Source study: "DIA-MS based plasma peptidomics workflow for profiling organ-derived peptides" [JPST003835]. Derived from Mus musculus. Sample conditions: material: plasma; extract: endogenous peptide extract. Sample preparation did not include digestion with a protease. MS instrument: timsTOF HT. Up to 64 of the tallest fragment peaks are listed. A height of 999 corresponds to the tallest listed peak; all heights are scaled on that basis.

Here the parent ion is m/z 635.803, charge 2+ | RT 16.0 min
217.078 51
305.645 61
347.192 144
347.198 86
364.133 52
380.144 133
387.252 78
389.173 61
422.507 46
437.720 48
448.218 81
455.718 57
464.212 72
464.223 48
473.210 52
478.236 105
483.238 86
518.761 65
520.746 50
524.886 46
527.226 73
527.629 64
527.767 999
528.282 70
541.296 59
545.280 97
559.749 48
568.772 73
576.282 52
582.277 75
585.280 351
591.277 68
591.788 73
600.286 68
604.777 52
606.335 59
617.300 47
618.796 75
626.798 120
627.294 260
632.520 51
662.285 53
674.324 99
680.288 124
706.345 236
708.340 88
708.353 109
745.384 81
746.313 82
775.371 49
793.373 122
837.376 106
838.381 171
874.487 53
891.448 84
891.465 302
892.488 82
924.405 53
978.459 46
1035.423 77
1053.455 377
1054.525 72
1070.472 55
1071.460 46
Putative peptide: TDYGKDLMEKA [confident]
Modified residues: none | Molecular formula: C54H87N13O20S | Matched intensity: 59% | Backbone bonds with an ion: 9 of 10 | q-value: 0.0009 | Source protein: Apolipoprotein A-II (Apoa2, P09813) | Observed mass: 1269.591 Da
Peak labels: 217.078 b(2), 347.192 y(3), 380.144 b(3), 437.720 y(8)-NH3^2+, 464.212 internal DYGK, 478.236 y(4), 518.761 y(9)-H2O^2+, 527.226 b(9)^2+, 527.767 y(9)^2+, 576.282 y(10)-H2O^2+, 582.277 b(10)-H2O^2+, 585.280 y(10)^2+, 591.277 b(10)^2+, 626.798 precursor-H2O^2+, 627.294 precursor-NH3^2+, 662.285 b(6)-H2O, 680.288 b(6), 706.345 y(6), 775.371 b(7)-H2O, 793.373 b(7), 891.465 y(8), 924.405 b(8), 1053.455 b(9), 1054.525 y(9)